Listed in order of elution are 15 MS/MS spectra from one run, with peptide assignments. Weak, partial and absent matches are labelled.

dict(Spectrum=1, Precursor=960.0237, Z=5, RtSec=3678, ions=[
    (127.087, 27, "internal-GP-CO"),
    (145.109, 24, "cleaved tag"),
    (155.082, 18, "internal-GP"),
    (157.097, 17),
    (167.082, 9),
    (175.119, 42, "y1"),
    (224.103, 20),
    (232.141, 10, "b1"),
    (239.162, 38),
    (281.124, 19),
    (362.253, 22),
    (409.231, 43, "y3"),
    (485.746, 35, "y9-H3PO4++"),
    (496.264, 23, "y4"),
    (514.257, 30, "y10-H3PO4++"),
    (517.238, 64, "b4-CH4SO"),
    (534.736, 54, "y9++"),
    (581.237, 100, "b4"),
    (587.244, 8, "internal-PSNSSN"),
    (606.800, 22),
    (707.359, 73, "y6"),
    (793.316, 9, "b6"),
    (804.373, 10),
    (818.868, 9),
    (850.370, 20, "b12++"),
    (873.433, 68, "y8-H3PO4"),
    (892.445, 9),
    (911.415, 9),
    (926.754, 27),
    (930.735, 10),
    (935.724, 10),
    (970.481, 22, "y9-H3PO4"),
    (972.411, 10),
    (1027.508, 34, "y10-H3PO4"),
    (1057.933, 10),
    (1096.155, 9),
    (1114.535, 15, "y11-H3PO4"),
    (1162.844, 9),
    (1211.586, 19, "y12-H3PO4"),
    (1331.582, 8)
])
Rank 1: [+144.1021]-SM[+15.9949]SDPDQDFDK[+144.1021]EPDSDSTK[+144.1021]HSTPSNSSNPSGPPS[+79.9663]PNSPHR selected as M+2, 0.70 / [+144.1021]-SM[+15.9949]SDPDQDFDK[+144.1021]EPDSDSTK[+144.1021]HSTPSN[+0.9840]SSNPSGPPS[+79.9663]PNSPHR selected as M+1, 0.10

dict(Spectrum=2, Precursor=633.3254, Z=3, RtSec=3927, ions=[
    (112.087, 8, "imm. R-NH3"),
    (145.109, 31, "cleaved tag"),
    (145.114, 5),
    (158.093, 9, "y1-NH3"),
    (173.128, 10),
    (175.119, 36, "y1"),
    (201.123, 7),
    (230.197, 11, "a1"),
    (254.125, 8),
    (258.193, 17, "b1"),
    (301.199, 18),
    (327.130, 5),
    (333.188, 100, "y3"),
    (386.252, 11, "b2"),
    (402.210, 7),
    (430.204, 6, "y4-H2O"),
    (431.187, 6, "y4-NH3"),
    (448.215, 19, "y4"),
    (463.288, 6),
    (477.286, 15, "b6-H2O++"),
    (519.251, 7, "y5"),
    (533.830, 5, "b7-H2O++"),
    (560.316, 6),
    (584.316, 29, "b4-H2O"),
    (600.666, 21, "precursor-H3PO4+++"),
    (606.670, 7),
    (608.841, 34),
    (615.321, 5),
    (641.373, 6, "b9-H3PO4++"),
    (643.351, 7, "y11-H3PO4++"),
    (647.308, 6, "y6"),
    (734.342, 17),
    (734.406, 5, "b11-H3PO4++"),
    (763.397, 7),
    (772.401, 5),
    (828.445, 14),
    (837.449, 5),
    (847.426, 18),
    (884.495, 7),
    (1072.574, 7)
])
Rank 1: [+144.1021]-LQESPK[+144.1021]LS[+79.9663]QAN[+0.9840]GTR, 0.70

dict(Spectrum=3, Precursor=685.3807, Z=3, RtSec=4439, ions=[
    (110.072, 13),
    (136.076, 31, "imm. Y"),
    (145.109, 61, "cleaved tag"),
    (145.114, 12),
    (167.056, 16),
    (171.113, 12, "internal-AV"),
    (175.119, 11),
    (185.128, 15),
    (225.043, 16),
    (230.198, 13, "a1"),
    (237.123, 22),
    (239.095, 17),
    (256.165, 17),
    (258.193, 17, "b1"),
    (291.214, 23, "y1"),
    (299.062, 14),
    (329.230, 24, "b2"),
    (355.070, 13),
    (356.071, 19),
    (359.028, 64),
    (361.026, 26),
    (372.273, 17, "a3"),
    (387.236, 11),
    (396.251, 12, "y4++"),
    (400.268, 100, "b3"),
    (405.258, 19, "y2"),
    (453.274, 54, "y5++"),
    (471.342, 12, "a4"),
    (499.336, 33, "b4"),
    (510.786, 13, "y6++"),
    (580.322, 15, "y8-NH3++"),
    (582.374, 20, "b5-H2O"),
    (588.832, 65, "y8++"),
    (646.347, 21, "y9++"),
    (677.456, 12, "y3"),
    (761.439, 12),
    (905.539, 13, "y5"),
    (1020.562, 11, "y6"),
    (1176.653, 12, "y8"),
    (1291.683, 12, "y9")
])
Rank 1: [+144.1021]-LAAVTYN[+0.9840]GVDNNK[+144.1021]NK[+144.1021], 0.90

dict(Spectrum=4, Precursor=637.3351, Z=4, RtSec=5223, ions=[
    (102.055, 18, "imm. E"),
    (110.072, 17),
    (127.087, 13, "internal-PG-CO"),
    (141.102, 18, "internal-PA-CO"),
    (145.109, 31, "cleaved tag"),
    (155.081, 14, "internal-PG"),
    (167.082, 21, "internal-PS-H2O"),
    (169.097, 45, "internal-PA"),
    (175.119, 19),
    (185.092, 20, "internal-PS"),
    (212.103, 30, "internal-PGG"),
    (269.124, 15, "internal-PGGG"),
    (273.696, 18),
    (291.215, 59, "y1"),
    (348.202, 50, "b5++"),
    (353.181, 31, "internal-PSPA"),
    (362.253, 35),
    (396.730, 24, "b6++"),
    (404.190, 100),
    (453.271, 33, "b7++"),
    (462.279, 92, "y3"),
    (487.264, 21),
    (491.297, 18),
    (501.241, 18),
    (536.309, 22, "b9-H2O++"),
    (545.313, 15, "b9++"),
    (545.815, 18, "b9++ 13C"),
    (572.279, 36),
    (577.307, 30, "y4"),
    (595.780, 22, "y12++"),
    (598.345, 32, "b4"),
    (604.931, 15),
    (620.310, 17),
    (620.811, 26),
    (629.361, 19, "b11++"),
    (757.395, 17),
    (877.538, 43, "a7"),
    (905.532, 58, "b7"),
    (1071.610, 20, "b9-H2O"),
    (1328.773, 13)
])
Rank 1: [+144.1021]-RPAEPPLPSPAVPGGGSGSNN[+0.9840]GNK[+144.1021], 0.90

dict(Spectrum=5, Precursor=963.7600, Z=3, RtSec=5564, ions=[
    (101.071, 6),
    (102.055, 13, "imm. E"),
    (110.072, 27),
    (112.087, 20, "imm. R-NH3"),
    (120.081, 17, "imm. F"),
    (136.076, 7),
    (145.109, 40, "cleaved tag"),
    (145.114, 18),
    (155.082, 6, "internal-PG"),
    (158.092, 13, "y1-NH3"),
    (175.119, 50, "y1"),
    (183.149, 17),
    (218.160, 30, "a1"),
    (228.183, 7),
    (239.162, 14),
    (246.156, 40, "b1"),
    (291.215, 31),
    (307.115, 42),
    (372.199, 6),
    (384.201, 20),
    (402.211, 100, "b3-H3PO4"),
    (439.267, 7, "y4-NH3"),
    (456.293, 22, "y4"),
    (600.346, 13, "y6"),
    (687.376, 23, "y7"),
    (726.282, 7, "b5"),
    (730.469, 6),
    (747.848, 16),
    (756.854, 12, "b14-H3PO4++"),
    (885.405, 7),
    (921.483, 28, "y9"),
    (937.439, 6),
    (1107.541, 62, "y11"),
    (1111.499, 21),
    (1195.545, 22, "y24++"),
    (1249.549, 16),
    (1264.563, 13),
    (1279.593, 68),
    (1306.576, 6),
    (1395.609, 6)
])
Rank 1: [+144.1021]-TS[+79.9663]SPEVRPGSGSEN[+0.9840]GDGESFSGSPLAR, 0.85

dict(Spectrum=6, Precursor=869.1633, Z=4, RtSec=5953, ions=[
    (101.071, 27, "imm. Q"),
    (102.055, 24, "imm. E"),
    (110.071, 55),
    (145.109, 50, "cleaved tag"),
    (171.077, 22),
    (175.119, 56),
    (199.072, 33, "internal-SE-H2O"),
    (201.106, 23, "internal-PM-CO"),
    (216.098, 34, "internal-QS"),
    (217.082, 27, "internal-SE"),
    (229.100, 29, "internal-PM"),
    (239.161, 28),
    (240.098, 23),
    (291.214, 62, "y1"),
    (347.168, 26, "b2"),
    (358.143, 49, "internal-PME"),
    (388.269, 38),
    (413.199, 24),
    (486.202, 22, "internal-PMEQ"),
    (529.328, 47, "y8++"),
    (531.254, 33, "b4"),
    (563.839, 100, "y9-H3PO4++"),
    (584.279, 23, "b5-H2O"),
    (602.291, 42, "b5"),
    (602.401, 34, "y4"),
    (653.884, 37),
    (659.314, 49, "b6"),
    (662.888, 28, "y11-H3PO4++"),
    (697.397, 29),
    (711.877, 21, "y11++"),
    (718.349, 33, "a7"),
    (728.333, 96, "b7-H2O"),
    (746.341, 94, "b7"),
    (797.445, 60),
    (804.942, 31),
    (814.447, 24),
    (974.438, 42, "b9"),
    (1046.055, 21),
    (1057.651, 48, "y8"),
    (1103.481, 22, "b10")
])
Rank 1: [+144.1021]-DSPSAGSPMEQSESTLSQSPTS[+79.9663]PTTRPTLK[+144.1021] selected as M+1, 0.85

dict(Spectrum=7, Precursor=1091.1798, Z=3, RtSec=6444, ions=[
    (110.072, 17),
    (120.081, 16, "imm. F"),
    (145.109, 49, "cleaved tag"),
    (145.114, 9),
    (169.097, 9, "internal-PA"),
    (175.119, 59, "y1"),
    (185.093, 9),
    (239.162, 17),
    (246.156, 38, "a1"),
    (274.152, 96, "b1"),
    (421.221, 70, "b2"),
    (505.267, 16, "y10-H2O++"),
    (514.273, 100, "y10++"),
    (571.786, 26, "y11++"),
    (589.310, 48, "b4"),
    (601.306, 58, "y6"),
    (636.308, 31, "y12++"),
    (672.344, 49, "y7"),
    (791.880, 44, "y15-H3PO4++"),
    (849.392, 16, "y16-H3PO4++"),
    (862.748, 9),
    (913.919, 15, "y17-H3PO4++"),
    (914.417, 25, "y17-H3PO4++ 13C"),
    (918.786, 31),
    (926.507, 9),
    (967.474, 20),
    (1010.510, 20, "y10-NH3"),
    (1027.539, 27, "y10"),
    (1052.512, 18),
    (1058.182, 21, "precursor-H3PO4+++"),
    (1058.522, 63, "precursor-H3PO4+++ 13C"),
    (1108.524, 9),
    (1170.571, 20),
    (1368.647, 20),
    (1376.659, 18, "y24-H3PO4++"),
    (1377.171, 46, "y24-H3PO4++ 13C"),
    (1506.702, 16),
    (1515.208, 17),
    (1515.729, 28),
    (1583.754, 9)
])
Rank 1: [+144.1021]-EFPALEQK[+144.1021]DEDS[+79.9663]LEEDAQRAPGSGQR selected as M+1, 0.85

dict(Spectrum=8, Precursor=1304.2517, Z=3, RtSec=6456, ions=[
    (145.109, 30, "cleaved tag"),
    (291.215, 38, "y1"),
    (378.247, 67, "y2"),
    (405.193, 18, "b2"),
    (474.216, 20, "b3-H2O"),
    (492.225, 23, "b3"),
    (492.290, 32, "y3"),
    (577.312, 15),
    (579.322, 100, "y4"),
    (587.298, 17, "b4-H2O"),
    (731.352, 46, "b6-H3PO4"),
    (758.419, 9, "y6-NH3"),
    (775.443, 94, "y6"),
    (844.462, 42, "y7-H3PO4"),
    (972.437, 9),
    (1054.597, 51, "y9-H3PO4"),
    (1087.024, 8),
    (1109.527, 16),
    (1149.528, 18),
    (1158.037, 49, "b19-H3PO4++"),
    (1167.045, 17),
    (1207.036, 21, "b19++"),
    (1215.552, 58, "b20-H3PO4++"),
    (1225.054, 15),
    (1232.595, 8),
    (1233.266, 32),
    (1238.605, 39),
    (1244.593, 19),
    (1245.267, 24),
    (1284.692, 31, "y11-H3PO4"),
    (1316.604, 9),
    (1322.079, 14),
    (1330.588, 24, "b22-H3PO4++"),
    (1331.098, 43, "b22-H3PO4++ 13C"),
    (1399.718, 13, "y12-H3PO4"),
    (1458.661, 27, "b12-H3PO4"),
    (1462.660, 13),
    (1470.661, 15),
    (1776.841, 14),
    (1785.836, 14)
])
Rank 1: [+144.1021]-MESLGS[+79.9663]PRTEEDRENTQIDDTEPLS[+79.9663]PVSNSK[+144.1021] selected as M+1, 0.80

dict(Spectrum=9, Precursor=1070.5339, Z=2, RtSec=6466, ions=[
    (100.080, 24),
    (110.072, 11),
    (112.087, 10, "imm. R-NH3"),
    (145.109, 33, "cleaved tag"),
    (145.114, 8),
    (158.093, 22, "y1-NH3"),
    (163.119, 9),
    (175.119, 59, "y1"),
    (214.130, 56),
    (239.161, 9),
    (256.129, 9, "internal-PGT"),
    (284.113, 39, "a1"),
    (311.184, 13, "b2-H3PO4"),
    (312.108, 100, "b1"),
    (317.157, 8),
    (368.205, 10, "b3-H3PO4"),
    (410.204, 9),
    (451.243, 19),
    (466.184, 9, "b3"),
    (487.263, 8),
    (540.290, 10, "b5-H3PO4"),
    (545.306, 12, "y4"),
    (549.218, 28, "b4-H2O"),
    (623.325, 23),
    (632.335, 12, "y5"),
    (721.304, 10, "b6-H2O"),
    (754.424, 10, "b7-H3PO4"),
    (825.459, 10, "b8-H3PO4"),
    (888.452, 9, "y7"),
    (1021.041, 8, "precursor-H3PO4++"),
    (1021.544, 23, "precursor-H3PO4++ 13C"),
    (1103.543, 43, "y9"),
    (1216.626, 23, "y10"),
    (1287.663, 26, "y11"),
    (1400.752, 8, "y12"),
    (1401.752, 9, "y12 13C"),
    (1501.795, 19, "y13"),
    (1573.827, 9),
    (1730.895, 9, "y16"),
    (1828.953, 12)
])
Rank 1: [+144.1021]-S[+79.9663]PGTATLALSQQQSLQER selected as M+1, 0.99

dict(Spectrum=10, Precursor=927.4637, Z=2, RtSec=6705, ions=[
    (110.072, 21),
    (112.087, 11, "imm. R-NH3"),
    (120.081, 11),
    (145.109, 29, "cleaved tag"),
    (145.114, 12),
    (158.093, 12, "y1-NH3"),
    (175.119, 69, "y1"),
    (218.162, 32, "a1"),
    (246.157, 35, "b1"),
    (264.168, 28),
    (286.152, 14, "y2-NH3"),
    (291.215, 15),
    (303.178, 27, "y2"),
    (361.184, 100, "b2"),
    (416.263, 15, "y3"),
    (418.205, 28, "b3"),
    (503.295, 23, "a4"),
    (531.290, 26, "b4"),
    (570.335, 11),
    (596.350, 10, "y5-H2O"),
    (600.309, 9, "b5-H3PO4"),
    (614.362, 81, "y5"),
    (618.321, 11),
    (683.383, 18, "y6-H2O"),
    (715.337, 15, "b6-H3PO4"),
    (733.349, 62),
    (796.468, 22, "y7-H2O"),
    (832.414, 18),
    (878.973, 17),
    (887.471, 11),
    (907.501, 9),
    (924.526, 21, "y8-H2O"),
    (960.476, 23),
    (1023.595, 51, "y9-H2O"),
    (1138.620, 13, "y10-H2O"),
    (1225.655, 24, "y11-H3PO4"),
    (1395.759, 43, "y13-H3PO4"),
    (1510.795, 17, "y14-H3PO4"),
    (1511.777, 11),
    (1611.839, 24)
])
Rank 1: [+144.1021]-TN[+0.9840]GIS[+79.9663]DVQISPTLQR, 0.90

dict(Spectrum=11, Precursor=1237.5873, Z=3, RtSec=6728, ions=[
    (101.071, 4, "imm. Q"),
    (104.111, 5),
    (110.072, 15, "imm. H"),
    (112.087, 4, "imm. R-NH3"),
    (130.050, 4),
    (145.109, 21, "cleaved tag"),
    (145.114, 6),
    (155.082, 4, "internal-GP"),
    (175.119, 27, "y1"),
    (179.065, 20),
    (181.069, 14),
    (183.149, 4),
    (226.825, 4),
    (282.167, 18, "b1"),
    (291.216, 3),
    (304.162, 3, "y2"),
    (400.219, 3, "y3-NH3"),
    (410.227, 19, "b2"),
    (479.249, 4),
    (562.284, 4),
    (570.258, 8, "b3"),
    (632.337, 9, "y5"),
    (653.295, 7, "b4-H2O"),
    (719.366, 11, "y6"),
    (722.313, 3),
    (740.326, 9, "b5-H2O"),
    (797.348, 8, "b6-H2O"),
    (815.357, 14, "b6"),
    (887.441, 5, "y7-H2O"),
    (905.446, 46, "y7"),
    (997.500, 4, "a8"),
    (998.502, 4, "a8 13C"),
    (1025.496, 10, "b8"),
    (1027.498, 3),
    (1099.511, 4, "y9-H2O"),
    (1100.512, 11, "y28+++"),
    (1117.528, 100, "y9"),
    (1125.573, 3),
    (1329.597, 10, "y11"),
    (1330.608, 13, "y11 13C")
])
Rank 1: [+144.1021]-HQC[+57.0215]TSGPIVTLQGNDK[+144.1021]STS[+79.9663]PDPDWSSQLER selected as M+2, 0.60 / [+144.1021]-HQC[+57.0215]TSGPIVT[+79.9663]LQGNDK[+144.1021]STSPDPDWSSQLER selected as M+2, 0.10 / [+144.1021]-HQC[+57.0215]TSGPIVTLQGNDK[+144.1021]S[+79.9663]TSPDPDWSSQLER selected as M+2, 0.10 / [+144.1021]-HQC[+57.0215]TSGPIVTLQGNDK[+144.1021]ST[+79.9663]SPDPDWSSQLER selected as M+2, 0.05

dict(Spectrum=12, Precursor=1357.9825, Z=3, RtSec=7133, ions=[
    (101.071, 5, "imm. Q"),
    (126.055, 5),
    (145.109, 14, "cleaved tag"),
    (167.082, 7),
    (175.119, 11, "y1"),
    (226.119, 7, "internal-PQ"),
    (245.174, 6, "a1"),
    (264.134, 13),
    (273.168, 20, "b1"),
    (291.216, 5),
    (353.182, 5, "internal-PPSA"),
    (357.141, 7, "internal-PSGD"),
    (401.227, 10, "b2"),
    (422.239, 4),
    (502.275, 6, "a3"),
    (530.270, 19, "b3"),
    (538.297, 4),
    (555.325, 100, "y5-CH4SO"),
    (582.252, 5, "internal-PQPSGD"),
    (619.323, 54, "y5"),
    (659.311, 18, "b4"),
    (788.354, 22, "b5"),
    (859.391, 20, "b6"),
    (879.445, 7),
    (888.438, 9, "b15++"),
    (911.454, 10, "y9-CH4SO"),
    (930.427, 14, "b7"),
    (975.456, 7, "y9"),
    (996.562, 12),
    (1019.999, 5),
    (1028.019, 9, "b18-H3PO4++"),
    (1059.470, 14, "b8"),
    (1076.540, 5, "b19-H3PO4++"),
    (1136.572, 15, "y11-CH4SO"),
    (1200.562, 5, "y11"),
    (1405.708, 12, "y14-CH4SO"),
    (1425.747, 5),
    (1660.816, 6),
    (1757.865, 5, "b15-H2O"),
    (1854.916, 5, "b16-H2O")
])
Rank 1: [+144.1021]-QQEEEAAEPRPPTPAPLS[+79.9663]PPPSAPTAPQPSGDPLM[+15.9949]SR selected as M+1, 0.65 / [+144.1021]-QQEEEAAEPRPPT[+79.9663]PAPLSPPPSAPTAPQPSGDPLM[+15.9949]SR selected as M+1, 0.20

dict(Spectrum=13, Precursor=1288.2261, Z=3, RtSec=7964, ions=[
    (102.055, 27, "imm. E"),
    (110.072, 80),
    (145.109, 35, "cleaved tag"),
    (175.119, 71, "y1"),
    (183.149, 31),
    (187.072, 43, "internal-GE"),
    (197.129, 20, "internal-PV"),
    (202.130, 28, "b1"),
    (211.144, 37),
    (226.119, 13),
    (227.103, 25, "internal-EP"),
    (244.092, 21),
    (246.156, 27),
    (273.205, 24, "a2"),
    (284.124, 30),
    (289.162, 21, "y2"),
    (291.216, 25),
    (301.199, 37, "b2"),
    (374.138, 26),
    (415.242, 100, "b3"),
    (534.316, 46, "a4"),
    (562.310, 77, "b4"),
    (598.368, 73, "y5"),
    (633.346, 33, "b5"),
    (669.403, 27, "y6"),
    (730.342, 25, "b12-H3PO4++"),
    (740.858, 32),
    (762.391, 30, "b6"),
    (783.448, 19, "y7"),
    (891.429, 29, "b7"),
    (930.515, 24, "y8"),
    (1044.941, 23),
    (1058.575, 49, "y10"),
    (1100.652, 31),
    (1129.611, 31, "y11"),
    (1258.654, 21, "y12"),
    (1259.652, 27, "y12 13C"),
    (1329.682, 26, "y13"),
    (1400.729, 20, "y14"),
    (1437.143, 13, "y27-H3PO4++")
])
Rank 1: [+144.1021]-GVNFAEEPMRS[+79.9663]DSEN[+0.9840]GEEEEAAEAGAFNAPVINR selected as M+1, 0.80 / [+144.1021]-GVNFAEEPMRS[+79.9663]DSENGEEEEAAEAGAFNAPVINR selected as M+2, 0.05

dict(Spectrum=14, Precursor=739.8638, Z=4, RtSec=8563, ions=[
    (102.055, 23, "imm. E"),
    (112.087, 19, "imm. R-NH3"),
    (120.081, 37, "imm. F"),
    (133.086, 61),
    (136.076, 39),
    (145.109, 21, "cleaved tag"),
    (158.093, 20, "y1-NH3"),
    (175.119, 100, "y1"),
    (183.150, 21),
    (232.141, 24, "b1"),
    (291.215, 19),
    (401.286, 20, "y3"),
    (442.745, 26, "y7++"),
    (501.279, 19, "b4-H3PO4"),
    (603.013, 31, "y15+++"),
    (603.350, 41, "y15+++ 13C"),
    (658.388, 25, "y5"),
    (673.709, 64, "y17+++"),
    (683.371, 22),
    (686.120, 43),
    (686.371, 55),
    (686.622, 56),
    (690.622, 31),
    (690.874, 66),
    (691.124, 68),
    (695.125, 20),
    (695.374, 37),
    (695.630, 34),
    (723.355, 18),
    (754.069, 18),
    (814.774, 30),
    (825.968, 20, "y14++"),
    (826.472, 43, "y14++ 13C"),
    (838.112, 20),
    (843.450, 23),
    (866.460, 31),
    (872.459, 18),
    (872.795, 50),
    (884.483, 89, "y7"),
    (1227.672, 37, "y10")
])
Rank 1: [+144.1021]-SS[+79.9663]SLGNS[+79.9663]PDRGPLRPFVPEQELLR selected as M+1, 0.45 / [+144.1021]-SSS[+79.9663]LGNS[+79.9663]PDRGPLRPFVPEQELLR selected as M+1, 0.40

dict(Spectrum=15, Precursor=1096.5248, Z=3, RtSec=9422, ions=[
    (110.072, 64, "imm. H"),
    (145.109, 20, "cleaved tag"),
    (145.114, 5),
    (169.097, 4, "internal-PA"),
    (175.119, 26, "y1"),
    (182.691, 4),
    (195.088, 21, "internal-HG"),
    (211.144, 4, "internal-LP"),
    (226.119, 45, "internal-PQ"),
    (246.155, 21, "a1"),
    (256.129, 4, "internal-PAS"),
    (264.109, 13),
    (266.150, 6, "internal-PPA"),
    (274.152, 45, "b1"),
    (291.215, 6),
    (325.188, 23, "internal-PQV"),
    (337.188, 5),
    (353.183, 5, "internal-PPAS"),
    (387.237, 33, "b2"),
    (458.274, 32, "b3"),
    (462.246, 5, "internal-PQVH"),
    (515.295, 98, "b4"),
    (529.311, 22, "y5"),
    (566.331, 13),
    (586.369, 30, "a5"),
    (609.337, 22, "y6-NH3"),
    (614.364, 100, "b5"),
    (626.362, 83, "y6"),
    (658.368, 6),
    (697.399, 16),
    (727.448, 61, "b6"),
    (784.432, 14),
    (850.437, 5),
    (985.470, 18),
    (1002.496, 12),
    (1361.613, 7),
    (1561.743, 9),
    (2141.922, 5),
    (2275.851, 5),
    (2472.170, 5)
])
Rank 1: [+144.1021]-ELAGVLPQVHGSWESLNEDWST[+79.9663]PPASVR selected as M+2, 0.30 / [+144.1021]-ELAGVLPQVHGSWESLNEDWS[+79.9663]TPPASVR selected as M+2, 0.30 / [+144.1021]-ELAGVLPQVHGSWES[+79.9663]LNEDWSTPPASVR selected as M+2, 0.10 / [+144.1021]-ELAGVLPQVHGS[+79.9663]WESLNEDWSTPPASVR selected as M+2, 0.10

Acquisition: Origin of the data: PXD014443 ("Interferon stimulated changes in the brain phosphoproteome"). Source species: Mus musculus. Urea/thiourea lysis, reduction/alkylation, trypsin digestion, 4-plex iTRAQ labelling, phosphopeptide enrichment into single, multi and non-phosphorylated pools, offline HILIC fractionation (10 fractions), DDA on Q Exactive Plus. Recorded for this sample: material: primary astrocytes; extract: singly phosphorylated peptides; fraction: 2. Proteolysis was carried out with trypsin.